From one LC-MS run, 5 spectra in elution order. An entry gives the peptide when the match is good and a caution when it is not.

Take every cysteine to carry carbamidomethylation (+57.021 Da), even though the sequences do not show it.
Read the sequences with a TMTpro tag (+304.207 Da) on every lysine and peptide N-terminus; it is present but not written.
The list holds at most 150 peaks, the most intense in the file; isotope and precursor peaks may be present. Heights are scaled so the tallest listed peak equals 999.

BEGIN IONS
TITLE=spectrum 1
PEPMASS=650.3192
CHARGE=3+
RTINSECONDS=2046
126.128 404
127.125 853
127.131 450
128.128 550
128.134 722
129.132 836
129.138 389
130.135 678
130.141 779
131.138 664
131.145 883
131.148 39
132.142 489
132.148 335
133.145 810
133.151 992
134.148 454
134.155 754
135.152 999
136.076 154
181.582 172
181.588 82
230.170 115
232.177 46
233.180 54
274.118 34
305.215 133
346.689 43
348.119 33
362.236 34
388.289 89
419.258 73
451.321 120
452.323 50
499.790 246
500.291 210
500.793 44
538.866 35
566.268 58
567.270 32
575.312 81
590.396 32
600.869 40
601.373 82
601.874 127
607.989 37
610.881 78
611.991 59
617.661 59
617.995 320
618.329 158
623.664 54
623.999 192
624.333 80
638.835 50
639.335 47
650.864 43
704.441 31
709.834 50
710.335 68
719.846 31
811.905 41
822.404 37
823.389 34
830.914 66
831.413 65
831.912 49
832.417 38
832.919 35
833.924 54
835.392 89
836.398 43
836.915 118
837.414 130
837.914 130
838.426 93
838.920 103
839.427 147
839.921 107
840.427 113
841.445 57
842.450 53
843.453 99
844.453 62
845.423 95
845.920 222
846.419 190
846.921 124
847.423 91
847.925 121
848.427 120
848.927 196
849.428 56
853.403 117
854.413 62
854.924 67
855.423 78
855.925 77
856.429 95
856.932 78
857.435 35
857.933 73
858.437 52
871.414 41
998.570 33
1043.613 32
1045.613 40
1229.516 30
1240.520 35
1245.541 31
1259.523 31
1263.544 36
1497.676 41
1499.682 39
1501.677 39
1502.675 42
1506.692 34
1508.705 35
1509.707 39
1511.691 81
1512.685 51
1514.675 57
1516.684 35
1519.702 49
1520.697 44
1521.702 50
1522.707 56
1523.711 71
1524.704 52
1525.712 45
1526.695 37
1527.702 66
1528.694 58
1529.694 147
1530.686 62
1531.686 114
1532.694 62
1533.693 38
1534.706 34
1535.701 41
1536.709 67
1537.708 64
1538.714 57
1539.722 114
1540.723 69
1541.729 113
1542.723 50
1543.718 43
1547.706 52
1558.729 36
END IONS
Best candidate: GGSS[Phospho]YDYNNRK (uncertain); else GGS[Phospho]SYDYNNRK (uncertain)
Too few site-determining ions to place the modification firmly.
Taxon: Plasmodium falciparum
Assigned peaks for the leading candidate:
ion	m/z
reporter ion	135.15
reporter ion	133.15
reporter ion	131.15
reporter ion	127.13
reporter ion	129.13
reporter ion	133.15
reporter ion	130.14
reporter ion	134.16
reporter ion	128.13
reporter ion	130.14
reporter ion	131.14
reporter ion	128.13
reporter ion	132.14
reporter ion	134.15
reporter ion	127.13
reporter ion	126.13
reporter ion	129.14
reporter ion	132.15
y5++	499.79
y5++ 13C	500.29
imm. Y	136.08
tag ion	305.22
y1	451.32
b6-H3PO4	853.40
b4-H3PO4	575.31
b2	419.26
b6-H3PO4 13C	854.41
precursor-H3PO4+++	617.66
y7++	638.84
y1 13C	452.32
y7++ 13C	639.34
y5++ 13C2	500.79
reporter ion	131.15
b1	362.24
y5	998.57
y2-NH3	590.40
y3-NH3	704.44

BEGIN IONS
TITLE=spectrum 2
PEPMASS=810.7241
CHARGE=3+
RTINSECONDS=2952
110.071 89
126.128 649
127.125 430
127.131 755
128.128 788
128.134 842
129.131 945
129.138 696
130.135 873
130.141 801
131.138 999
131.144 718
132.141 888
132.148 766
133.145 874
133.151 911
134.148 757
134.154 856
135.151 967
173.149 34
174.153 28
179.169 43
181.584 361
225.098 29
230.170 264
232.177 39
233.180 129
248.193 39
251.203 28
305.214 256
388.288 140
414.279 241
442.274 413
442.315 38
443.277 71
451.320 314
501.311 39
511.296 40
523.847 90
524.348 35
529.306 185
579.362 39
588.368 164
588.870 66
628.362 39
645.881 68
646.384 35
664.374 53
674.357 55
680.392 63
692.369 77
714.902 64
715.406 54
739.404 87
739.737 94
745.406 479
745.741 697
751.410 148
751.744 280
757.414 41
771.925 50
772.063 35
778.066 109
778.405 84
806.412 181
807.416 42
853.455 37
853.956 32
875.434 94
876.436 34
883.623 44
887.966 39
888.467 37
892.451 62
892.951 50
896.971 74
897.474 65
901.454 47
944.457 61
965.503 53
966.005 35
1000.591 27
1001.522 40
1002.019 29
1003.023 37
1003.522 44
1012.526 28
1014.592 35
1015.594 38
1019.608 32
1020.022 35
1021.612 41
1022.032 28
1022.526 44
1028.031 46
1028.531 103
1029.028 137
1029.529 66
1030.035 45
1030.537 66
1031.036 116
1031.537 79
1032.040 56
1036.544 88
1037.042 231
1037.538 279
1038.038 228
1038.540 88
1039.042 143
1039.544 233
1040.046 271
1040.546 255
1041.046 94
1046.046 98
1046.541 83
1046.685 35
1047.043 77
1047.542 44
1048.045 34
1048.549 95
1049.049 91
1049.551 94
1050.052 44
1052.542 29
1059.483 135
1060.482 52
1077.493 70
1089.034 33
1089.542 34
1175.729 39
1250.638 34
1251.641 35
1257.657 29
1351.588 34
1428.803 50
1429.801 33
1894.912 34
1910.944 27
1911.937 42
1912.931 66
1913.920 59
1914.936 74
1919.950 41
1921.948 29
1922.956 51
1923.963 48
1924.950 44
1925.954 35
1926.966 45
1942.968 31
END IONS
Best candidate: HSYNS[Phospho]S[Phospho]DEYKK (secure)
Molecular formula: C82[13C]21H161N19[15N]6O37P2; Taxon: Plasmodium falciparum
Assigned peaks:
ion	m/z
reporter ion	131.14
reporter ion	135.15
reporter ion	129.13
reporter ion	133.15
reporter ion	132.14
reporter ion	133.15
reporter ion	130.14
reporter ion	134.15
reporter ion	128.13
reporter ion	130.14
reporter ion	128.13
reporter ion	132.15
reporter ion	134.15
reporter ion	127.13
reporter ion	131.14
reporter ion	129.14
reporter ion	126.13
reporter ion	127.13
b1	442.27
y1	451.32
tag ion	305.21
a1	414.28
b2	529.31
b4	806.41
y4++	588.37
precursor-H3PO4+++	778.07
b5-H3PO4	875.43
y3++	523.85
imm. H	110.07
precursor-H3PO4+++ 13C	778.41
b3	692.37
b1 13C	443.28
y5++	645.88
y4++ 13C	588.87
y6-H3PO4++	680.39
b3-H2O	674.36
a3	664.37
y2	883.62
b4 13C	807.42
b2-H2O	511.30
y4	1175.73
y4-H2O++	579.36
a2	501.31
y2++	442.32
y3++ 13C	524.35
y5++ 13C	646.38
y3	1046.69
b5-H3PO4 13C	876.44

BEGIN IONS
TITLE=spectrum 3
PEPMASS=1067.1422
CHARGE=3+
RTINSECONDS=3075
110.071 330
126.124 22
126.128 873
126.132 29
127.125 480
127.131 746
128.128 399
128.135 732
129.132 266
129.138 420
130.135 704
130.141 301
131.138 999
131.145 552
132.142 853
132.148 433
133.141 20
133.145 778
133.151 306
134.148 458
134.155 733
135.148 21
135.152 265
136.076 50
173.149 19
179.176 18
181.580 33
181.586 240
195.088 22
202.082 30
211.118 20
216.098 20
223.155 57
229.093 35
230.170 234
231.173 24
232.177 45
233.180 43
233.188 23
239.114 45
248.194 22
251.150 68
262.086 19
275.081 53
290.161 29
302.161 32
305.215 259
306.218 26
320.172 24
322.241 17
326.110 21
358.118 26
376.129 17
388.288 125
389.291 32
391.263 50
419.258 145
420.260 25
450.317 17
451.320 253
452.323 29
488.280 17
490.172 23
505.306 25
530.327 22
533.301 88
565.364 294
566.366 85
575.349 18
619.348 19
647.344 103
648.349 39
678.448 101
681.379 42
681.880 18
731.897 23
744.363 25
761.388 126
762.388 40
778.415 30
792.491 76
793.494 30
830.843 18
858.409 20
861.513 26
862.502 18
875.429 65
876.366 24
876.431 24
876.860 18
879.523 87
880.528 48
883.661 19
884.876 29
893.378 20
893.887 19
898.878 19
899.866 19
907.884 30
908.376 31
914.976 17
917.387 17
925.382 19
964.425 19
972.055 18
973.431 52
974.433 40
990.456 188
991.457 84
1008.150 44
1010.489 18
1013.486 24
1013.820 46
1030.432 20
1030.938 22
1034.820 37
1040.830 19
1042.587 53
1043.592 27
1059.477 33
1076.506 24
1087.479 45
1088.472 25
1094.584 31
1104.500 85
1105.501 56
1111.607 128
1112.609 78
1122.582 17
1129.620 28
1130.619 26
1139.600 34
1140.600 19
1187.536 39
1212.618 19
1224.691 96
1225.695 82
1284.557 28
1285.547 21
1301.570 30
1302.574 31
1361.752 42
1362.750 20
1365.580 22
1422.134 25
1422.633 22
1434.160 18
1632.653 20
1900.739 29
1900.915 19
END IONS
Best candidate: NNNNNDNM[Oxidation]NCNTHIS[Phospho]YSNINK (secure)
Molecular formula: C113[13C]14H202N37[15N]4O49PS2; Taxon: Plasmodium falciparum
Assigned peaks:
ion	m/z
reporter ion	131.14
reporter ion	126.13
reporter ion	132.14
reporter ion	133.15
reporter ion	127.13
reporter ion	134.16
reporter ion	128.14
reporter ion	130.14
reporter ion	131.15
reporter ion	127.13
reporter ion	134.15
reporter ion	132.15
reporter ion	129.14
reporter ion	128.13
imm. H	110.07
reporter ion	133.15
reporter ion	130.14
y2	565.36
reporter ion	129.13
reporter ion	135.15
tag ion	305.22
y1	451.32
b6	990.46
b1	419.26
y7-H3PO4	1111.61
b4	761.39
b3	647.34
y3	678.45
y8-H3PO4	1224.69
b2	533.30
y5	879.52
y2 13C	566.37
b7	1104.50
b6 13C	991.46
y8-H3PO4 13C	1225.70
y7-H3PO4 13C	1112.61
y4	792.49
internal HI	251.15
b5	875.43
internal HI-CO	223.16
b7 13C	1105.50
internal NC	275.08
y6	1042.59
b6-NH3	973.43
a1	391.26
imm. Y	136.08
y5 13C	880.53
b7-NH3	1087.48
internal TH	239.11
y9-H3PO4	1361.75
y9-H3PO4++	681.38
b6-NH3 13C	974.43
b4 13C	762.39
b8-CH4SO	1187.54
b3 13C	648.35
internal NN	229.09
y4 13C	793.49
internal SN	202.08
reporter ion	126.13
y1 13C	452.32
y6 13C	1043.59
tag ion 13C	306.22
y5-H2O	861.51
b4-NH3	744.36
b1 13C	420.26
a2	505.31
b5 13C	876.43
a7	1076.51
internal NCNT	490.17
y10-H3PO4++	731.90
b15-H3PO4++ 13C	1030.94
b9	1365.58
reporter ion	126.12
reporter ion	135.15
internal TH-CO	211.12
b15-H3PO4++	1030.43
reporter ion	133.14
internal NT	216.10
b5-NH3	858.41
y9-H3PO4 13C	1362.75
internal NM[Oxidation]	262.09
a3	619.35
y5-NH3	862.50
y9-H3PO4++ 13C	681.88
internal NM[Oxidation]N	376.13

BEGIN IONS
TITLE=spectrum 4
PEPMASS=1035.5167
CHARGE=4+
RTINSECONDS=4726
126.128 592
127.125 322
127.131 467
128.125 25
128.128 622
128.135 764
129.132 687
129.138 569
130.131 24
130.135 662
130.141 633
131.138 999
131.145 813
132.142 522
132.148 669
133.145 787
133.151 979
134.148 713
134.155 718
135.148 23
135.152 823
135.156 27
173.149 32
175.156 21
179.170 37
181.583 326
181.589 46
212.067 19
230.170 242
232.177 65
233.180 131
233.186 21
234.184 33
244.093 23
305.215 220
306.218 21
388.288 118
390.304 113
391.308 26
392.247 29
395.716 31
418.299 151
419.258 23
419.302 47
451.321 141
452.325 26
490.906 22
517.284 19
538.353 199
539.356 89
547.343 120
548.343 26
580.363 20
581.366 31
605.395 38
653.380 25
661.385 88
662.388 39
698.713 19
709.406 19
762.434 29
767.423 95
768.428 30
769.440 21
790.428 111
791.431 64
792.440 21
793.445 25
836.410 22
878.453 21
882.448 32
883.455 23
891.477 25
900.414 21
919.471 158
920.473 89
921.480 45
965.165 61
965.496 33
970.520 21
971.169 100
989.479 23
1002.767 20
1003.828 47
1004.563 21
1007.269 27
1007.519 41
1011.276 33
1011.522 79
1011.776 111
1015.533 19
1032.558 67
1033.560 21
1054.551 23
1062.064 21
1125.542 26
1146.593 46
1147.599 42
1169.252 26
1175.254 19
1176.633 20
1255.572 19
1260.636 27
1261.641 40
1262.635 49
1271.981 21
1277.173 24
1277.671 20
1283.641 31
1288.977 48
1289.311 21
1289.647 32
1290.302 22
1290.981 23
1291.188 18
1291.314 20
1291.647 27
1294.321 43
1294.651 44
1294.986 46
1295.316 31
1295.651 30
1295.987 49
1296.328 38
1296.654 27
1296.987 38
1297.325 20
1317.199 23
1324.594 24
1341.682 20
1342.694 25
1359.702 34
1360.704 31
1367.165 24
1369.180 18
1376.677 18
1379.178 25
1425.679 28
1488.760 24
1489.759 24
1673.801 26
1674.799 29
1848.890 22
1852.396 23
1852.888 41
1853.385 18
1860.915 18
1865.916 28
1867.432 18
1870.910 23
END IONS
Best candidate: IENEELNNVESDKYKS[Phospho]ENEDNDSK (probable)
Molecular formula: C147[13C]28H281N36[15N]8O67P
Assigned peaks:
ion	m/z
reporter ion	131.14
reporter ion	133.15
reporter ion	135.15
reporter ion	131.15
reporter ion	133.15
reporter ion	128.14
reporter ion	134.16
reporter ion	134.15
reporter ion	129.13
reporter ion	132.15
reporter ion	130.14
reporter ion	130.14
reporter ion	128.13
reporter ion	126.13
reporter ion	129.14
reporter ion	132.14
reporter ion	127.13
reporter ion	127.13
tag ion	305.22
y2	538.35
b5	919.47
b1	418.30
y1	451.32
b2	547.34
a1	390.30
b4	790.43
y4	767.42
y2 13C	539.36
b5 13C	920.47
b3	661.39
b6	1032.56
b4 13C	791.43
b8 13C2	1262.64
b1 13C	419.30
b7	1146.59
b5 13C2	921.48
b7 13C	1147.60
b8 13C	1261.64
b3 13C	662.39
b9	1359.70
y5	882.45
b9 13C	1360.70
y4 13C	768.43
a4	762.43
reporter ion	135.16
b8	1260.64
a1 13C	391.31
y1 13C	452.33
y7	1125.54
b2 13C	548.34
a5	891.48
y3	653.38
b9-NH3	1342.69
reporter ion	128.13
b10	1488.76
reporter ion	130.13
b10 13C	1489.76
y14-H3PO4++	1277.17
y5 13C	883.46
reporter ion	135.15
b4 13C2	792.44
a6	1004.56
y10-H3PO4++	878.45
b6 13C	1033.56
b13++	1062.06
tag ion 13C	306.22
y14-H3PO4++ 13C	1277.67
b6-NH3	1015.53

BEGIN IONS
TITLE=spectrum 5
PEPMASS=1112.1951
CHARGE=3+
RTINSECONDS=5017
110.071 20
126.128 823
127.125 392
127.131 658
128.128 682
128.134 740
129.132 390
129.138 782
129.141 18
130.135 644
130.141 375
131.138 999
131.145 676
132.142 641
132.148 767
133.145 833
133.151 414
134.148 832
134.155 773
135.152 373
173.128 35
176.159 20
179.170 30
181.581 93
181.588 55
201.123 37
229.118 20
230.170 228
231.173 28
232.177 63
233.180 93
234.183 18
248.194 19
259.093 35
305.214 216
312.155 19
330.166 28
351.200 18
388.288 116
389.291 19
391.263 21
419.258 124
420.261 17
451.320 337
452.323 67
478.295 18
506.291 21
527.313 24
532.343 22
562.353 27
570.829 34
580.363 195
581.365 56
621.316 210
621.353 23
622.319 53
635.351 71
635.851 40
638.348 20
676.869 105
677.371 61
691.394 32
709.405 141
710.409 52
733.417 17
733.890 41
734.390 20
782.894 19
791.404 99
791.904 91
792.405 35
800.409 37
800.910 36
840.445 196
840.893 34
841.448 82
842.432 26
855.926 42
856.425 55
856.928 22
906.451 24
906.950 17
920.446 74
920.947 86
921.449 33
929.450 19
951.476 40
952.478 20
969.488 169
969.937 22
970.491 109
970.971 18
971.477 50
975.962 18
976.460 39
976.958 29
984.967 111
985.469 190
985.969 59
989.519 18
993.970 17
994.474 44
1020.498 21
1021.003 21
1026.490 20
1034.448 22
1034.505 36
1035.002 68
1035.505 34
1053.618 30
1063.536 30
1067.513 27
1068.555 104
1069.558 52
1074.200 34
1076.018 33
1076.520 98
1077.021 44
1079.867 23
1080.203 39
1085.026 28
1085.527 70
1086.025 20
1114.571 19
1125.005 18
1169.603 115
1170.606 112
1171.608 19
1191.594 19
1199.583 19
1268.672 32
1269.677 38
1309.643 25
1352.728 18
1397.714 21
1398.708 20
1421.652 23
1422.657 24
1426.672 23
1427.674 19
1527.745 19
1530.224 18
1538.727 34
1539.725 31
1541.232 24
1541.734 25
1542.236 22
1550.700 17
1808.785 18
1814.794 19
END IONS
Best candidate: NSDKSET[Phospho]NDEEEVTVEMEEK (secure)
Molecular formula: C116[13C]21H224N27[15N]6O57PS; Taxon: Plasmodium falciparum
Assigned peaks:
ion	m/z
reporter ion	131.14
reporter ion	133.15
reporter ion	134.15
reporter ion	126.13
reporter ion	129.14
reporter ion	134.16
reporter ion	132.15
reporter ion	128.13
reporter ion	128.13
reporter ion	131.15
reporter ion	127.13
reporter ion	130.14
reporter ion	132.14
reporter ion	133.15
reporter ion	127.13
reporter ion	129.13
reporter ion	130.14
reporter ion	135.15
y1	451.32
tag ion	305.21
b3	621.32
y4	840.45
y2	580.36
b12-H3PO4++ 13C	985.47
y5	969.49
y3	709.41
b1	419.26
y7	1169.60
y7 13C	1170.61
b12-H3PO4++	984.97
y5 13C	970.49
b7-H3PO4++	676.87
y6	1068.56
b9-H3PO4++	791.40
b9-H3PO4++ 13C	791.90
b11-H3PO4++ 13C	920.95
y4 13C	841.45
b11-H3PO4++	920.45
b6++	635.35
b14-H3PO4++ 13C	1085.53
b13-H3PO4++ 13C	1035.00
y1 13C	452.32
b7-H3PO4++ 13C	677.37
b12-H3PO4++ 13C2	985.97
y2 13C	581.37
b10-H3PO4++ 13C	856.43
b3 13C	622.32
y6 13C	1069.56
y3 13C	710.41
b10-H3PO4++	855.93
b8-H3PO4++	733.89
b6++ 13C	635.85
y5-H2O	951.48
y8 13C	1269.68
internal VT	201.12
b13-H3PO4++	1034.51
internal EE	259.09
internal VT-CO	173.13
b9-H3PO4++ 13C2	792.41
b5++	570.83
b13-H3PO4++ 13C2	1035.51
b11-H3PO4++ 13C2	921.45
y3-H2O	691.39
y8	1268.67
b4	1053.62
b14-H3PO4++	1085.03
internal EVT	330.17
y2-H2O	562.35
b4++	527.31
b10-H3PO4++ 13C2	856.93
a1	391.26
y9	1397.71
b2	506.29
b8-H3PO4++ 13C	734.39
internal EV	229.12
b14-H3PO4++ 13C2	1086.03
y9 13C	1398.71
y5-H2O 13C	952.48
y7 13C2	1171.61
internal EVT-H2O	312.16
a2	478.30
b14-H2O++	1125.01
b7-H3PO4	1352.73
reporter ion	129.14
b1 13C	420.26

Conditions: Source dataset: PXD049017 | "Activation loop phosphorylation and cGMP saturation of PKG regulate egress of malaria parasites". The sample comes from Plasmodium falciparum 3D7. Recorded for this sample: strain: 3D7; material: schizonts; treatment: compound 2 for 2 h then washout for 15 min; extract: phosphopeptides (SMOAC TiO2 and Fe-NTA), high pH reversed-phase fraction; tmt mix: PKG-GFP control, pkg T695A and pkg T695E lines (rapamycin treated), 3 biological x 2 technical replicates; fraction: 4. Proteins were cut into peptides with trypsin. Peptides were fragmented with HCD and the spectra were recorded on Orbitrap Eclipse.